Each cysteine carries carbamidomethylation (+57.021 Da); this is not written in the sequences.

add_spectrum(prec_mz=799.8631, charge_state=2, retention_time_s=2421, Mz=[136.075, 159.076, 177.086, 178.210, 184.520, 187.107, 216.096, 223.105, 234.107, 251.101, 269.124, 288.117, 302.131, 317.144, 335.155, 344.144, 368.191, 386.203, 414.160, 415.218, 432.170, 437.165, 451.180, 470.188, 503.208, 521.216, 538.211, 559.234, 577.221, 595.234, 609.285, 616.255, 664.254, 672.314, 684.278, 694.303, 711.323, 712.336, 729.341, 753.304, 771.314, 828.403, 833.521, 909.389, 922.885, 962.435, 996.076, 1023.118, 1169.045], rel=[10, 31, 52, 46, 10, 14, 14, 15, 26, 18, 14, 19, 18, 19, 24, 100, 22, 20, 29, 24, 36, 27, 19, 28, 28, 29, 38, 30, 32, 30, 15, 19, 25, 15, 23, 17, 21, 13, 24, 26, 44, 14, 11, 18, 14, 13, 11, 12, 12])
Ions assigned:
- 344.144: b3
- 177.086: y2
- 771.314: y8
- 432.170: y5-H2O
- 159.076: y2-H2O
- 521.216: y6
- 503.208: y6-H2O
- 437.165: internal SYAD
- 753.304: y8-H2O
- 234.107: y3
- 729.341: b8
- 335.155: y4
- 684.278: y7
- 711.323: b8-H2O
- 317.144: y4-H2O
- 451.180: internal YADT
- 288.117: internal ADT
- 909.389: y10-H2O
- 251.101: internal SY
- 302.131: internal DVS
- 672.314: b7
- 223.105: internal SY-CO
- 216.096: y3-H2O
- 828.403: b9
- 187.107: internal VS
- 136.075: Y immonium
Potential peptides:
1. IDDVSAAGVSYADTGSA | 99%
Modifications: none | Error: +0.6 ppm | Intensity explained: 59% | Cleavages seen: 9 of 16 | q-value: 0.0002 | Source protein: Pyruvate dehydrogenase E1 component (aceE, A0R0B0) | Residues: 913-929

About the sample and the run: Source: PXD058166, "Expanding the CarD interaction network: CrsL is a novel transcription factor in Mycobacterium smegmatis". The specimen is from Mycolicibacterium smegmatis. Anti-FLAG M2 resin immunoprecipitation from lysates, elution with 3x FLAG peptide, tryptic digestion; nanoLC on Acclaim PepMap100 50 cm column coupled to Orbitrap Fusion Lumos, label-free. Sample conditions: material: cells; genotype: wild type (untagged); time: stationary phase (24 h); medium: Middlebrook 7H9 with 0.2% glycerol and 0.05% Tween 80; extract: anti-FLAG immunoprecipitation eluate. For digestion, trypsin was used. The fragmentation method was HCD, and the measurements were made on Orbitrap Fusion Lumos.